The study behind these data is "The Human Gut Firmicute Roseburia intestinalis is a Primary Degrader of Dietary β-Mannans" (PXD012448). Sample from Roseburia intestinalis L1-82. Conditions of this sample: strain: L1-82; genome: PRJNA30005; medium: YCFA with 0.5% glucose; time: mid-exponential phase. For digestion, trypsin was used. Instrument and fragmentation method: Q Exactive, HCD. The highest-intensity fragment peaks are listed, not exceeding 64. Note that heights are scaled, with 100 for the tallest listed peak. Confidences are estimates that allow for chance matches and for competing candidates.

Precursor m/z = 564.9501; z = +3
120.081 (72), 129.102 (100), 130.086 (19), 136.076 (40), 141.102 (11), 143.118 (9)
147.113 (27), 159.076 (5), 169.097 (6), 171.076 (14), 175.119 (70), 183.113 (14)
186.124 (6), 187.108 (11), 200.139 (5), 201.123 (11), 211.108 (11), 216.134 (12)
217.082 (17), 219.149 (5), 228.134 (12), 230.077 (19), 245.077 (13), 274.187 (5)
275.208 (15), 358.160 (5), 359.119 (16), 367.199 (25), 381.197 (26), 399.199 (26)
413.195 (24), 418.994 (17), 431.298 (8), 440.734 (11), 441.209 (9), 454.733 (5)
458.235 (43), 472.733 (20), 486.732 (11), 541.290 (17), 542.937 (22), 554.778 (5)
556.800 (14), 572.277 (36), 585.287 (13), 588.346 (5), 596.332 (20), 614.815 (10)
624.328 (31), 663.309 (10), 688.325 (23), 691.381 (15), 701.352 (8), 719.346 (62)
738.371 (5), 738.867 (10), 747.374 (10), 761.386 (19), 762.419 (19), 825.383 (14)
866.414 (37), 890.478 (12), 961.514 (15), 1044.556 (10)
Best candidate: INDEIM(+15.99)AQAMEGVKK
Estimated probability: 0.90
Monoisotopic mass: 1691.8222 Da
Matched intensity: 24%
Bond coverage: 9 of 14
Measured neutral mass: 1691.828 Da
Order taken from the database: I1-N2, D3-I5, M10-E11, G12-V13
Fragment ions: y1-H2O at 129.102, y1-NH3 at 130.086, y1 at 147.113, a2 at 200.139, b2-NH3 at 211.108, b2 at 228.134, y2 at 275.208, y4 at 431.298, y10^2+ at 554.778, b5 at 585.287, y6 at 691.381, y7 at 762.419, y8 at 890.478, y9 at 961.514, y10-CH4SO at 1044.556